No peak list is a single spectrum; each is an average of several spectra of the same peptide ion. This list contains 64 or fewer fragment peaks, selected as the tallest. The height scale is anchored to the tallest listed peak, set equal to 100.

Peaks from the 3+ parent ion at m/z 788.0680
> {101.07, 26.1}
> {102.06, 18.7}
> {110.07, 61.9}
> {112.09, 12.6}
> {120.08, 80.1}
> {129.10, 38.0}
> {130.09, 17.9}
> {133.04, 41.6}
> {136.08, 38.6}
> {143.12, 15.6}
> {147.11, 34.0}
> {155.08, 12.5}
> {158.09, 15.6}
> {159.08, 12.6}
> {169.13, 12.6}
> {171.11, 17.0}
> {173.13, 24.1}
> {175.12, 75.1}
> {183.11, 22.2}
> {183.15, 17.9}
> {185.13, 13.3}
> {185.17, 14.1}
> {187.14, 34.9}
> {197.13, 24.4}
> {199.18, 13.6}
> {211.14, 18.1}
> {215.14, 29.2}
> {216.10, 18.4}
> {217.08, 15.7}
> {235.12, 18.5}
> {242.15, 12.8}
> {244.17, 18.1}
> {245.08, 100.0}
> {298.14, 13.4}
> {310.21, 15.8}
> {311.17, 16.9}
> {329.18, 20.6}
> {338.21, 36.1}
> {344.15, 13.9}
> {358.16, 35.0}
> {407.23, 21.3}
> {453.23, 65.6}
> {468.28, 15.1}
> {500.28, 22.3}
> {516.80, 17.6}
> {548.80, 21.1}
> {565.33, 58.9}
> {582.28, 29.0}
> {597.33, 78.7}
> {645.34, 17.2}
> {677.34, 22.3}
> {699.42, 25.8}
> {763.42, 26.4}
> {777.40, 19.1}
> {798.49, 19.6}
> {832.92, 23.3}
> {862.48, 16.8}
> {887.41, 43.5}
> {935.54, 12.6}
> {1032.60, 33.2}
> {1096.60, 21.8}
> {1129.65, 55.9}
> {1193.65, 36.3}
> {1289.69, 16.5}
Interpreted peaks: 175.12 y1 | 763.42 y6 | 862.48 y7 | 500.28 y8 2+ | 1096.60 y9 | 548.80 y9 2+ | 1193.65 y10 | 597.33 y10 2+ | 677.34 y11 2+ | 777.40 y13 2+ | 338.21 b3 | 453.23 b4 | 582.28 b5 | 158.09 y1-NH3 | 645.34 y5-NH3 | 699.42 y6-CH4SO | 798.49 y7-CH4SO | 935.54 y8-CH4SO | 468.28 y8-CH4SO 2+ | 1032.60 y9-CH4SO | 516.80 y9-CH4SO 2+ | 1129.65 y10-CH4SO | 565.33 y10-CH4SO 2+ | 1289.69 y11-CH4SO | 832.92 y14-NH3 2+ | 197.13 a2 | 310.21 a3 | 311.17 int. QSI-H2O | 329.18 int. QSI | 344.15 int. DEV | 358.16 int. LDE | 101.07 imm Q | 102.06 imm E | 110.07 imm H | 112.09 imm R-NH3 | 133.04 imm C(cam)
ID: Q[Gln->pyro-Glu]LLDEVQSIC[Carbamidomethyl]PPHVTIM[Oxidation]QVR (very strong)
Monoisotopic mass: 2361.1821 Da; Matched intensity: 59%; Backbone bonds with an ion: 11 of 19; From protein: UTP--glucose-1-phosphate uridylyltransferase (galU, P0AEP3); Position in protein: 89-108; Protein's organism: Escherichia coli

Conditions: Sample species: Escherichia coli. Fragmentation = HCD.